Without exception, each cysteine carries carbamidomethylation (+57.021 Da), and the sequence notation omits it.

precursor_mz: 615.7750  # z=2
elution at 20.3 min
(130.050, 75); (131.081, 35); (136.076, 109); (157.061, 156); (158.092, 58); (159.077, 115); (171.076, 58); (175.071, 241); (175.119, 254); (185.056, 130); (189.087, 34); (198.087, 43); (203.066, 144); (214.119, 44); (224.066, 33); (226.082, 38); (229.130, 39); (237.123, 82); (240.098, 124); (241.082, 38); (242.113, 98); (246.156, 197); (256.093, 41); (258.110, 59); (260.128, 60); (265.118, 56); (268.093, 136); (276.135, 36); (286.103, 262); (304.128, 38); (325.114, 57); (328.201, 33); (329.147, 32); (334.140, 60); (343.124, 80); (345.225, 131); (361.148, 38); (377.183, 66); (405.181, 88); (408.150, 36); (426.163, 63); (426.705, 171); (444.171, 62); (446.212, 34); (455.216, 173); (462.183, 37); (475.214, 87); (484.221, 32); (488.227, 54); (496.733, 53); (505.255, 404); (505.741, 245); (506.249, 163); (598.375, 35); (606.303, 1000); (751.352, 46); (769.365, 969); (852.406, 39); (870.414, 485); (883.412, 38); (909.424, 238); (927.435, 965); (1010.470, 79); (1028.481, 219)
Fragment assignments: 175.119 [y(1)]; 246.156 [y(2)]; 345.225 [y(3)]; 505.255 [y(4)]; 606.303 [y(5)]; 769.365 [y(6)]; 870.414 [y(7)]; 927.435 [y(8)]; 1028.481 [y(9)]; 203.066 [b(2)]; 462.183 [b(5)]; 158.092 [y(1)-NH3]; 229.130 [y(2)-NH3]; 328.201 [y(3)-NH3]; 488.227 [y(4)-NH3]; 751.352 [y(6)-H2O]; 852.406 [y(7)-H2O]; 426.705 [y(7)-H2O++]; 909.424 [y(8)-H2O]; 455.216 [y(8)-H2O++]; 1010.470 [y(9)-H2O]; 505.741 [y(9)-H2O++]; 185.056 [b(2)-H2O]; 286.103 [b(3)-H2O]; 343.124 [b(4)-H2O]; 444.171 [b(5)-H2O]; 175.071 [a(2)]; 131.081 [internal TG-CO]; 159.077 [internal TG]; 171.076 [internal ST-H2O]; 189.087 [internal ST]; 237.123 [internal TY-CO]; 265.118 [internal TY]; 136.076 [immonium Y]
Proposed sequence: DSTGTYTCVAR, 99%
Molecular formula: C49H79N15O20S; Monoisotopic mass: 1229.5347 Da; Mass error: +0.6 ppm; Cleavages seen: 9 of 10; Source protein: Neuronal cell adhesion molecule (NRCAM, Q92823); Location: 518-528; Residues whose order the peaks leave open: D1-S2

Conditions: In terms of species, the sample is from Homo sapiens. Sample conditions: material: lens fiber cells; extract: urea-insoluble fraction. Digestion: trypsin. Measured on Q Exactive (HCD).